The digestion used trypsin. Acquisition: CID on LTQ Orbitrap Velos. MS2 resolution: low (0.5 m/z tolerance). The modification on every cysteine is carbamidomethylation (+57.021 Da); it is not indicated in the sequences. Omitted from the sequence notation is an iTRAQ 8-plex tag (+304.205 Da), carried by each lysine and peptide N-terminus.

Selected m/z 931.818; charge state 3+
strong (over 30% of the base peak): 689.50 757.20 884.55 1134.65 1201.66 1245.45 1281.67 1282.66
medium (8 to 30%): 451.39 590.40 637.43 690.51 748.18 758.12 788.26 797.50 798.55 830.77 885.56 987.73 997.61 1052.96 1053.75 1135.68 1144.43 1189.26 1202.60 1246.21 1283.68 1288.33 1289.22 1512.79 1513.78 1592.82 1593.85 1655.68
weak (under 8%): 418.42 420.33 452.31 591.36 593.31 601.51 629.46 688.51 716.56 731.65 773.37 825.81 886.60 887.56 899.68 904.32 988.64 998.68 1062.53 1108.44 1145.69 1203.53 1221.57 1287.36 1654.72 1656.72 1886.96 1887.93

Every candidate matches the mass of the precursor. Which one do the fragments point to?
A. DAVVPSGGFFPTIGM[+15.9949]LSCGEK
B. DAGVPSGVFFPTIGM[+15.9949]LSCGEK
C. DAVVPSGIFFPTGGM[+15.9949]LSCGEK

A - DAVVPSGGFFPTIGM[+15.9949]LSCGEK.

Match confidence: 0.99
Identified fragments: 689.50 = b4; 1281.67 = b10; 757.20 = y11(2+); 1282.66 = b10 isotope; 884.55 = y5; 1201.66 = y8; 1134.65 = b9; 690.51 = b4 isotope; 797.50 = y4; 590.40 = b3; 1202.60 = y8 isotope; 451.39 = y1; 788.26 = b13-18(2+); 830.77 = y12(2+); 885.56 = y5 isotope; 1135.68 = b9 isotope; 637.43 = y3; 997.61 = y6; 1512.79 = y11; 1592.82 = b13; 1593.85 = b13 isotope; 987.73 = b8; 748.18 = y11-18(2+); 1513.78 = y11 isotope; 798.55 = y4 isotope; 1052.96 = y17(2+); 998.68 = y6 isotope; 731.65 = b12-18(2+); 601.51 = y8(2+); 420.33 = b1; 452.31 = y1 isotope; 591.36 = b3 isotope; 988.64 = b8 isotope; 904.32 = y13(2+)